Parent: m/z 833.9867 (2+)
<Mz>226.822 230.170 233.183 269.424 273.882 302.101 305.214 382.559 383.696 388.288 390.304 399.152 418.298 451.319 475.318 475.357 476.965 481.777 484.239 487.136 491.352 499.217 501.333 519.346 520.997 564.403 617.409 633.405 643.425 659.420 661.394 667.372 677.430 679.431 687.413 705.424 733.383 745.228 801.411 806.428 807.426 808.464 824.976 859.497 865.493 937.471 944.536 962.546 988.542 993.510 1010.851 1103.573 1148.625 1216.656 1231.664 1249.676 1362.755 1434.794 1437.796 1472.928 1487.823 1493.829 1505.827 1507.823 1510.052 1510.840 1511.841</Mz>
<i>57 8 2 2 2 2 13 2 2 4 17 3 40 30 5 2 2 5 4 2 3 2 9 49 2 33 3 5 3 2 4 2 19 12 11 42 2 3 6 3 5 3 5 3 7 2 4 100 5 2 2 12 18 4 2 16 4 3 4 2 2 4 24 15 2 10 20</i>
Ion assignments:
451.319 → y1
564.403 → y2
679.431 → y3
865.493 → y5
962.546 → y6
481.777 → y6(2+)
1148.625 → y7
1249.676 → y8
418.298 → b1
519.346 → b2
705.424 → b3
859.497 → b5
988.542 → b6
1103.573 → b7
1216.656 → b8
944.536 → y6-18
1231.664 → y8-18
501.333 → b2-18
687.413 → b3-18
390.304 → a1
491.352 → a2
677.430 → a3
824.976 → precursor-18(2+)
399.152 → internal PGED
305.214 → whole tag
Best candidate: [TMTpro]-LTWPGEDLK[TMTpro]
Est. probability: 99%
Calculated mass: 1665.9587 Da; Mass error: +0.1 ppm; Matched intensity: 66%; Observed mass: 1665.959 Da

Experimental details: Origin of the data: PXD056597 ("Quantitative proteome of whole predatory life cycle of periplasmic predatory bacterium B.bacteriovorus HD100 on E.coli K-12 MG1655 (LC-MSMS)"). The sample material stems from Bdellovibrio bacteriovorus HD100. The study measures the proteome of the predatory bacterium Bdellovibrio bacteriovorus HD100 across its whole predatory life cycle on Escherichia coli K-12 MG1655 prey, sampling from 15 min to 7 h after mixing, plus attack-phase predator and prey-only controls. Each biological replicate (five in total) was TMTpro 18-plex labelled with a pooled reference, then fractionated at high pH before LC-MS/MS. Conditions of this sample: strain: HD100 and K-12 MG1655; material: cell pellet; genotype: wild type; medium: Ca/HEPES buffer. Digestion: trypsin. Mass spectrometer used: Orbitrap Fusion Lumos.